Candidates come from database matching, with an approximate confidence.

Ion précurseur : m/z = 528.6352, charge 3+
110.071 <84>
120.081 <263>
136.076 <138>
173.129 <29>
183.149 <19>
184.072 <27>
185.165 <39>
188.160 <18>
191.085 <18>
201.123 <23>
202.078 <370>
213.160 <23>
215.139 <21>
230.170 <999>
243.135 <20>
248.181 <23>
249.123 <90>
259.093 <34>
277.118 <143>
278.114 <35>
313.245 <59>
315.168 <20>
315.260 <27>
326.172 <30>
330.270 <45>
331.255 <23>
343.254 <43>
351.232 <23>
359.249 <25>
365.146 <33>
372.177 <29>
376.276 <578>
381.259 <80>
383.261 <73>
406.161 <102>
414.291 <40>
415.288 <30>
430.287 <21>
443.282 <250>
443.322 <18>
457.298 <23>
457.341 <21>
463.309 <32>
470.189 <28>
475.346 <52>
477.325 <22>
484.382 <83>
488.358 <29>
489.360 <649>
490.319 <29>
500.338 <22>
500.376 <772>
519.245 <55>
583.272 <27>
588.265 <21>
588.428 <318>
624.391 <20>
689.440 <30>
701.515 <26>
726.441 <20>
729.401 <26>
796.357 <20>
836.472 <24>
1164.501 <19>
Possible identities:
1. FEELYNSLVLK(tmt), probability 99%
Modified residues: a TMT 6/10/11-plex tag on K11; Mass error: +1.8 ppm; Bonds covered: 8 of 10; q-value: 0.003
Assigned peaks:
110.071 <84> [none]
120.081 <263> [imm(F)]
136.076 <138> [imm(Y)]
173.129 <29> [int(SL-28)]
183.149 <19> [none]
184.072 <27> [none]
185.165 <39> [int(LV-28)]
188.160 <18> [none]
191.085 <18> [none]
201.123 <23> [int(SL)]
202.078 <370> [none]
213.160 <23> [int(LV)]
215.139 <21> [int(EL-28)]
230.170 <999> [cleaved tag]
243.135 <20> [int(EL)]
248.181 <23> [none]
249.123 <90> [a2]
259.093 <34> [int(EE)]
277.118 <143> [b2]
278.114 <35> [int(YN)]
313.245 <59> [none]
315.168 <20> [int(NSL)]
315.260 <27> [none]
326.172 <30> [none]
330.270 <45> [none]
331.255 <23> [none]
343.254 <43> [none]
351.232 <23> [none]
359.249 <25> [y1-17]
365.146 <33> [int(YNS)]
372.177 <29> [int(EEL)]
376.276 <578> [y1]
381.259 <80> [none]
383.261 <73> [none]
406.161 <102> [b3]
414.291 <40> [none]
415.288 <30> [none]
430.287 <21> [none]
443.282 <250> [y6-17(2+)]
443.322 <18> [none]
457.298 <23> [none]
457.341 <21> [none]
463.309 <32> [none]
470.189 <28> [none]
475.346 <52> [none]
477.325 <22> [none]
484.382 <83> [none]
488.358 <29> [none]
489.360 <649> [y2]
490.319 <29> [none]
500.338 <22> [none]
500.376 <772> [none]
519.245 <55> [b4]
583.272 <27> [none]
588.265 <21> [none]
588.428 <318> [y3]
624.391 <20> [none]
689.440 <30> [none]
701.515 <26> [y4]
726.441 <20> [none]
729.401 <26> [none]
796.357 <20> [b6]
836.472 <24> [none]
1164.501 <19> [none]

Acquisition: The specimen is from Chryseobacterium sp. P567. Protein digestion was performed with trypsin. Spectra were recorded on Orbitrap Exploris 480 using HCD fragmentation.